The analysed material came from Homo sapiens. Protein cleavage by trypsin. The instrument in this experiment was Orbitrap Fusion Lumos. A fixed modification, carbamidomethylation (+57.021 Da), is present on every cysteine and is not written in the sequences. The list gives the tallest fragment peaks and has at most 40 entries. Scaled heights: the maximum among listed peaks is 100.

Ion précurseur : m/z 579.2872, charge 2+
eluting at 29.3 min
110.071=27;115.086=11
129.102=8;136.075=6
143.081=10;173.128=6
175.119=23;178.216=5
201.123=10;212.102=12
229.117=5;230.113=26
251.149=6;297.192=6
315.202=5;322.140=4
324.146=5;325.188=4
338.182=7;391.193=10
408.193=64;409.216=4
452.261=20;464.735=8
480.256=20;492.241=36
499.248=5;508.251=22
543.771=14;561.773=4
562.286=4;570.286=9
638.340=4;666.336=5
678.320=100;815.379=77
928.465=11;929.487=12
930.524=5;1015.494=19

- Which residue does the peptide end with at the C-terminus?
  That is arginine (R).

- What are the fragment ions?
  175.119: y1 +R; 391.193: y3 +SE; 492.241: y4 +T; 678.320: y5 +W; 815.379: y6 +H; 408.193: y6²⁺; 928.465: y7 +L; 464.735: y7²⁺; 1015.494: y8 +S; 508.251: y8²⁺; 543.771: y9²⁺ +A; 143.081: b2 +AA; 230.113: b3 +S; 480.256: b5 +LH; 666.336: b6 +W; 499.248: y8-H2O²⁺; 212.102: b3-H2O; 325.188: b4-H2O; 115.086: a2; 452.261: a5; 638.340: a6; 570.286: parent-H2O²⁺; 173.128: internal SL-CO; 201.123: internal SL; 251.149: internal LH; 324.146: internal HW; 338.182: internal SLH; 409.216: internal ASLH; 110.071: Imm-H

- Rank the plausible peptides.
  1. AASLHWTSER, probability 99%